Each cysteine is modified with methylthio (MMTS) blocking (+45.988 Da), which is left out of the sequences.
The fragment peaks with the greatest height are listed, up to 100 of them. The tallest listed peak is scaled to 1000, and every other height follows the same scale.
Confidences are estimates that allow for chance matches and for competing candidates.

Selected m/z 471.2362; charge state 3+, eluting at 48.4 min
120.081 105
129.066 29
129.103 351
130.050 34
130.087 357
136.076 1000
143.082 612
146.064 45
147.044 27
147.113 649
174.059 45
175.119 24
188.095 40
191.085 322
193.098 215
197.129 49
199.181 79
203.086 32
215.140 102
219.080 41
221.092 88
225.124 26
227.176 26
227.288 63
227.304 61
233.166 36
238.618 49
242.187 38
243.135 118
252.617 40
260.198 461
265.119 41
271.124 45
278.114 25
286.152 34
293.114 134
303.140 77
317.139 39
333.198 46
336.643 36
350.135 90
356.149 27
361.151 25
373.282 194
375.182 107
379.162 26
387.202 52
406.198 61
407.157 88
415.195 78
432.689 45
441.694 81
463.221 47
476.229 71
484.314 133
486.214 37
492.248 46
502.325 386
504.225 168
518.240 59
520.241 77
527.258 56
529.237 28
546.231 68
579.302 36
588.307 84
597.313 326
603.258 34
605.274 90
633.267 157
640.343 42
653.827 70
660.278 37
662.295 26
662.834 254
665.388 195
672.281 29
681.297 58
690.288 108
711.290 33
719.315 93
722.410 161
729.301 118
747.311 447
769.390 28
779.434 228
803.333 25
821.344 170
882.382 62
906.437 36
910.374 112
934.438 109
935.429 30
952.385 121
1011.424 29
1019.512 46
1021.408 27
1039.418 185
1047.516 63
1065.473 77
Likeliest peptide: SMREEGGYEIIK
Certainty: 99%
Modifications: none | Mass error: +3.9 ppm | Share of listed intensity explained: 76% | Bonds covered: 11 of 11 | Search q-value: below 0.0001 | Observed mass: 1410.687 Da | Order not fixed by the main ion series: none
Annotation:
* 147.113 = y1
* 260.198 = y2
* 373.282 = y3
* 502.325 = y4
* 665.388 = y5
* 333.198 = y5(2+)
* 722.410 = y6
* 779.434 = y7
* 597.313 = y10(2+)
* 662.834 = y11(2+)
* 219.080 = b2
* 375.182 = b3
* 188.095 = b3(2+)
* 504.225 = b4
* 252.617 = b4(2+)
* 633.267 = b5
* 317.139 = b5(2+)
* 690.288 = b6
* 747.311 = b7
* 910.374 = b8
* 1039.418 = b9
* 129.103 = y1-H2O
* 130.087 = y1-NH3
* 242.187 = y2-H2O
* 484.314 = y4-H2O
* 1019.512 = y9-H2O
* 588.307 = y10-H2O(2+)
* 653.827 = y11-H2O(2+)
* 486.214 = b4-H2O
* 672.281 = b6-H2O
* 336.643 = b6-H2O(2+)
* 729.301 = b7-H2O
* 1021.408 = b9-H2O
* 191.085 = a2
* 476.229 = a4
* 605.274 = a5
* 662.295 = a6
* 719.315 = a7
* 882.382 = a8
* 1011.424 = a9
* 193.098 = int GY-CO
* 199.181 = int II-CO
* 215.140 = int EI-CO
* 221.092 = int GY
* 225.124 = int EI-H2O
* 227.176 = int II
* 243.135 = int EI
* 265.119 = int YE-CO
* 278.114 = int GGY
* 286.152 = int RE
* 293.114 = int YE
* 350.135 = int GYE
* 406.198 = int YEI
* 407.157 = int EGGY
* 415.195 = int REE
* 463.221 = int GYEI
* 546.231 = int MREE
* 136.076 = immonium Y

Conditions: Sample: Arabidopsis thaliana. Conditions of this sample: strain: Col-0; material: seedlings, 7-day-old; extract: streptavidin pull-down of biotinylated proteins, on-bead trypsin digest. Proteolytic enzyme: trypsin. For these measurements the instrument was Orbitrap Exploris 480 and fragmentation was done by HCD.